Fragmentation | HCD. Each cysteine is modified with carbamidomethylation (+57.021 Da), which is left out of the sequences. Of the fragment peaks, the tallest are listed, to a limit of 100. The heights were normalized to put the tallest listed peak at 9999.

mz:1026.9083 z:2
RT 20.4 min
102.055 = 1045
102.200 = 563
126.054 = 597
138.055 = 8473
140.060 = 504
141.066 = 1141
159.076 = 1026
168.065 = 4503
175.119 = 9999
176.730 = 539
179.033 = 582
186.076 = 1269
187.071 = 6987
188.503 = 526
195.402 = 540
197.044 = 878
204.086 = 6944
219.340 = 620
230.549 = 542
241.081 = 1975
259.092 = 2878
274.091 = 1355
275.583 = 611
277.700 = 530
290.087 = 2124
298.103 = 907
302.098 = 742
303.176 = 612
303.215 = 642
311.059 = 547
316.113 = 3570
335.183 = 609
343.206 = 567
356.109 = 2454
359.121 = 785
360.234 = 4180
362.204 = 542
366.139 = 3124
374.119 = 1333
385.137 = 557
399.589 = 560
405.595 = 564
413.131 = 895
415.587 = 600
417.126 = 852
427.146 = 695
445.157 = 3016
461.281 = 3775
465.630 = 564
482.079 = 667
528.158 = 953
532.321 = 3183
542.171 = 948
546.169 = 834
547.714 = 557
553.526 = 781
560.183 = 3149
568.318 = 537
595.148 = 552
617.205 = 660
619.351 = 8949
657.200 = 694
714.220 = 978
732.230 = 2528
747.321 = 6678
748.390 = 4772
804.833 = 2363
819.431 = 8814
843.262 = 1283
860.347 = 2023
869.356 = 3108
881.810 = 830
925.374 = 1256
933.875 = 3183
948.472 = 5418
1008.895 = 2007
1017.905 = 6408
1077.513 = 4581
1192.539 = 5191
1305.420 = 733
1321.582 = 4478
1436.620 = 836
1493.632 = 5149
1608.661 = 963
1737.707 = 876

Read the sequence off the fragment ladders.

Precursor record: m/z 1026.9083 | charge 2+ | neutral mass 2051.802 Da.

The y series goes from the C-terminus, and its starting value is water plus a proton (19.018):
y1 175.119: +156.101 = R
y2 303.215: +128.096 = K
y3 360.234: +57.019 = G
y4 461.281: +101.047 = T
y5 532.321: +71.040 = A
y6 619.351: +87.030 = S
y7 748.390: +129.039 = E
y8 819.431: +71.041 = A
y9 948.472: +129.041 = E
y10 1077.513: +129.041 = E
y11 1192.539: +115.026 = D
y12 1321.582: +129.043 = E
y13 1436.620: +115.038 = D
y14 1493.632: +57.012 = G
y15 1608.661: +115.029 = D
y16 1737.707: +129.046 = E
From the end of the y ladder to the whole peptide (MH+): 315.10 = a gap (could be E + W, in either order)

The b ions, taken from the N-terminus, build up from a proton (1.007):
b ion 187.071: +186.064 = a gap (could be W, or A + D, or E + G, in either order)
b ion 316.113: +129.042 = E
b ion 445.157: +129.044 = E
b ion 560.183: +115.026 = D
b ion 617.205: +57.022 = G
b ion 732.230: +115.025 = D
b ion 1305.420: +573.190 = a gap, left open

These singly charged ions give only part of the sequence: [186.064 Da]EEDGDEDEEAESATGKR.

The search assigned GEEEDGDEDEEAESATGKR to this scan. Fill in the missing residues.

- GE: calculated 186.064, observed 186.064
Whole peptide: calculated 2051.804 Da, measured 2051.802.

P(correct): 99%
Peaks accounted for: 175.119: y1; 303.215: y2; 360.234: y3; 461.281: y4; 532.321: y5; 619.351: y6; 748.390: y7; 819.431: y8; 948.472: y9; 1077.513: y10; 1192.539: y11; 1321.582: y12; 1436.620: y13; 1493.632: y14; 747.321: y14++; 1608.661: y15; 804.833: y15++; 1737.707: y16; 869.356: y16++; 933.875: y17++; 187.071: b2; 316.113: b3; 445.157: b4; 560.183: b5; 617.205: b6; 732.230: b7; 1305.420: b12; 343.206: y3-NH3; 860.347: y16-H2O++; 298.103: b3-H2O; 427.146: b4-H2O; 542.171: b5-H2O; 714.220: b7-H2O; 843.262: b8-H2O; 159.076: a2; 1017.905: p-H2O++; 241.081: int. EE-H2O; 259.092: int. EE; 302.098: int. EDG; 356.109: int. EED-H2O; 374.119: int. EED; 417.126: int. EDGD; 102.055: immonium E